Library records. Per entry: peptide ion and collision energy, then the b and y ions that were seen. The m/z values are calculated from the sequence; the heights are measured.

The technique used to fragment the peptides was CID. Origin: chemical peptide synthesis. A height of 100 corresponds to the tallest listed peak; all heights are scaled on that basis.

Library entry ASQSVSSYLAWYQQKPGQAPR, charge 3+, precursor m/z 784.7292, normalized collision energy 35
272.17 3 y2
287.14 1 b3
313.17 1 y6(2+)
374.17 3 b4
377.22 1 y7(2+)
441.25 2 y8(2+)
471.27 3 y4
473.24 6 b5
505.28 3 y9(2+)
528.29 1 y5
560.27 2 b6
586.81 10 y10(2+)
625.34 5 y6
647.30 2 b7
679.85 15 y11(2+)
715.37 7 y12(2+)
753.44 32 y7
771.91 17 y13(2+)
810.36 3 b8
853.44 12 y14(2+)
864.42 4 b15(2+)
881.50 7 y8
896.96 5 y15(2+)
912.95 4 b16(2+)
923.45 4 b9
940.48 100 y16(2+)
941.46 65 b17(2+)
990.01 6 y17(2+)
994.48 3 b10
1009.55 2 y9
1033.53 30 y18(2+)
1041.01 3 b19(2+)
1089.53 3 b20(2+)
1097.56 2 y19(2+)

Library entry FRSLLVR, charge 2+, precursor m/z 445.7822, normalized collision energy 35
175.12 52 y1
274.19 6 y2
304.18 19 b2
372.25 9 y6(2+)
387.27 10 y3
391.21 5 b3
500.36 16 y4
504.29 7 b4
587.39 100 y5
617.38 53 b5
716.45 100 b6

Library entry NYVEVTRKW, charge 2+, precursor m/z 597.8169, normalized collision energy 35
205.10 5 y1
278.11 38 b2
333.19 8 y2
345.21 3 y5(2+)
377.18 51 b3
409.73 3 y6(2+)
431.72 2 b7(2+)
459.26 54 y7(2+)
489.29 16 y3
495.77 2 b8(2+)
506.22 13 b4
540.80 20 y8(2+)
590.34 32 y4
605.29 1 b5
689.41 40 y5
706.34 3 b6
818.45 100 y6
862.44 18 b7
917.52 72 y7
990.54 16 b8

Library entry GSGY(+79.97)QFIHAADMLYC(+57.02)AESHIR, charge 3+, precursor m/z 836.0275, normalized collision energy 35
288.20 7 y2
356.69 2 y6(2+)
425.26 10 y3
436.71 10 y7(2+)
445.11 6 b4
485.69 4 b8(2+)
512.29 41 y4
518.24 28 y8(2+)
521.21 5 b9(2+)
556.73 6 b10(2+)
573.17 4 b5
574.78 11 y9(2+)
614.25 59 b11(2+)
640.30 40 y10(2+)
641.34 52 y5
679.77 12 b12(2+)
697.81 8 y11(2+)
712.37 63 y6
720.24 6 b6
733.33 11 y12(2+)
736.31 9 b13(2+)
768.85 17 y13(2+)
817.84 9 b14(2+)
837.38 1 y14(2+)
872.40 100 y7
893.92 21 y15(2+)
897.85 6 b15(2+)
933.37 4 b16(2+)
967.46 24 y16(2+)
970.38 12 b8
997.89 4 b17(2+)
1031.49 12 y17(2+)
1035.47 96 y8
1041.42 9 b9
1109.94 11 b19(2+)
1112.46 10 b10
1148.55 17 y9
1153.00 4 y18(2+)
1166.48 19 b20(2+)
1181.51 7 y19(2+)
1227.48 21 b11
1279.59 6 y10
1358.52 13 b12
1394.62 5 y11
1465.66 3 y12
1471.61 12 b13
1536.69 2 y13
1634.67 4 b14

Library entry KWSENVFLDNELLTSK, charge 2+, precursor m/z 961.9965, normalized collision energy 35
315.18 3 b2
335.19 13 y3
402.21 2 b3
448.28 10 y4
460.24 2 y8(2+)
502.76 1 b8(2+)
516.78 7 y9(2+)
531.26 6 b4
560.28 3 b9(2+)
561.36 13 y5
617.30 3 b10(2+)
639.85 3 y11(2+)
645.30 5 b5
681.82 11 b11(2+)
690.40 8 y6
696.87 2 y12(2+)
738.36 3 b12(2+)
744.37 27 b6
761.39 4 y13(2+)
794.90 2 b13(2+)
804.45 51 y7
845.43 11 b14(2+)
888.94 6 b15(2+)
891.44 16 b7
897.95 21 y15(2+)
919.47 53 y8
1004.52 19 b8
1032.56 44 y9
1119.55 42 b9
1179.63 100 y10
1233.59 5 b10
1278.69 18 y11
1362.63 14 b11
1392.74 25 y12
1475.72 12 b12
1521.78 6 y13
1588.80 20 b13
1608.81 29 y14
1689.85 10 b14
1776.88 3 b15
1794.89 11 y15

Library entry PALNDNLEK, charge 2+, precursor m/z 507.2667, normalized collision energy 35
147.11 2 y1
169.10 21 b2
276.16 7 y2
282.18 12 b3
389.24 5 y3
396.22 7 b4
423.22 4 y7(2+)
458.74 4 y8(2+)
511.25 4 b5
618.31 18 y5
625.29 7 b6
732.35 57 y6
738.38 5 b7
845.44 100 y7
867.42 9 b8
916.47 42 y8

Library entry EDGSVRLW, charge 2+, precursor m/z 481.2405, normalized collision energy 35
205.10 55 y1
245.08 7 b2
302.10 1 b3
318.18 43 y2
330.70 2 y5(2+)
359.21 12 y6(2+)
379.20 1 b7(2+)
389.13 3 b4
416.72 3 y7(2+)
474.28 100 y3
573.35 52 y4
644.30 4 b6
660.38 5 y5
717.40 19 y6
757.38 15 b7